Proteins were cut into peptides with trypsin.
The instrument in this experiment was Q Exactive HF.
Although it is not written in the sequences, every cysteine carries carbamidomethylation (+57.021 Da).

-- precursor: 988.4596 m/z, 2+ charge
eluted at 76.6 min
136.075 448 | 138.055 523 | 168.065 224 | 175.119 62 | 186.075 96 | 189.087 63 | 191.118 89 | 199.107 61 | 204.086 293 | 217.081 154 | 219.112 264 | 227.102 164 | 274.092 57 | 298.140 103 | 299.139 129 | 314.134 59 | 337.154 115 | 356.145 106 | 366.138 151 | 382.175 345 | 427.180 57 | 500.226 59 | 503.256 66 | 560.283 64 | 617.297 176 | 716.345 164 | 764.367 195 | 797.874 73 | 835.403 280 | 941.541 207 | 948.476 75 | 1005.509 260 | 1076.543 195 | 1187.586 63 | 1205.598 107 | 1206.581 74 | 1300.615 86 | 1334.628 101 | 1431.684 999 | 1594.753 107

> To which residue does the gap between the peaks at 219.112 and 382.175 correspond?
The residue matching the gap of 163.063 is tyrosine (Y), residue mass 163.063.

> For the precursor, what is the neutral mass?
With 1.00728 as the proton mass, (m/z − 1.00728) × 2 = 1974.905 Da.

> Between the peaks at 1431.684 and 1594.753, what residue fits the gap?
Delta = 163.069; match: tyrosine (Y) (residue mass 163.063).

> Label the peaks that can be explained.
175.12 is y(1), 503.26 is y(5), 560.28 is y(6), 617.30 is y(7), 764.37 is y(8), 835.40 is y(9), 1005.51 is y(11), 1076.54 is y(12), 1205.60 is y(13), 1334.63 is y(14), 1431.68 is y(15), 716.35 is y(15) 2+, 1594.75 is y(16), 797.87 is y(16) 2+, 219.11 is b(2), 382.18 is b(3), 1187.59 is y(13)-H2O, 191.12 is a(2), 199.11 is internal PE-CO, 227.10 is internal PE, 356.15 is internal PEE, 427.18 is internal PEEA, 136.08 is imm. Y

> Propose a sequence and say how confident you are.
AFYYPEEAGLAFGGPGSSR 99%

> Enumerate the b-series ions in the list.
b2 and b3.

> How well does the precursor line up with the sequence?
The calculated value is m/z 988.4629, and the resulting error is -3.3 ppm.

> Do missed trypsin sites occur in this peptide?
Zero missed sites.

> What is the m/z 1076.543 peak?
The identity of the m/z 1076.543 peak is y(12): the last 12 residues (AGLAFGGPGSSR), charge 1+.